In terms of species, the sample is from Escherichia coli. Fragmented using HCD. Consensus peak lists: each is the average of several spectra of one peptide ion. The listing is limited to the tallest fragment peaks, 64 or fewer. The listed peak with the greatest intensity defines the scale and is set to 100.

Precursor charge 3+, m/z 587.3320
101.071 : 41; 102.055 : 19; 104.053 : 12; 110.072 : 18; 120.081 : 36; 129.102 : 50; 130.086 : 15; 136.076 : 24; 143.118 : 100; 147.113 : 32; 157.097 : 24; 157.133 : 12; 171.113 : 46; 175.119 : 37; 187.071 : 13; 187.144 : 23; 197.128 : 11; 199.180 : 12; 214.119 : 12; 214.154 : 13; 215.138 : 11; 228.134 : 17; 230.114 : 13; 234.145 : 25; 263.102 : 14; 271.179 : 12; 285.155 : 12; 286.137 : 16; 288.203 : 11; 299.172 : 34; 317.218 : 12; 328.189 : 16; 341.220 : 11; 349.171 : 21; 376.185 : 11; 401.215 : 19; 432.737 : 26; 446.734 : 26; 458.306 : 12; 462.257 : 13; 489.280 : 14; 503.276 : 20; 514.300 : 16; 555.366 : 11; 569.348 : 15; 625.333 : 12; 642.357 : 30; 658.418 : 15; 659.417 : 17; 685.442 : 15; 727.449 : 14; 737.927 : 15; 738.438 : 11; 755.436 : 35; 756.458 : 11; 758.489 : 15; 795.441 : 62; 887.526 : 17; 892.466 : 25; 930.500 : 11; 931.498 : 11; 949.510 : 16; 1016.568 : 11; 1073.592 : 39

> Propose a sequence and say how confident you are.
* GIDALREHLLQLPER: high

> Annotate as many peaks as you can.
imm(Q) 101.071
imm(E) 102.055
imm(H) 110.072
a2 143.118
b2 171.113
y1 175.119
b3 286.137
y3 401.215
b8²⁺ 446.734
b9²⁺ 503.276
y4 514.300
y5-NH3 625.333
y5 642.357
y12²⁺ 737.927
y12²⁺ iso1 738.438
y6 755.436
y13²⁺ 795.441
b8 892.466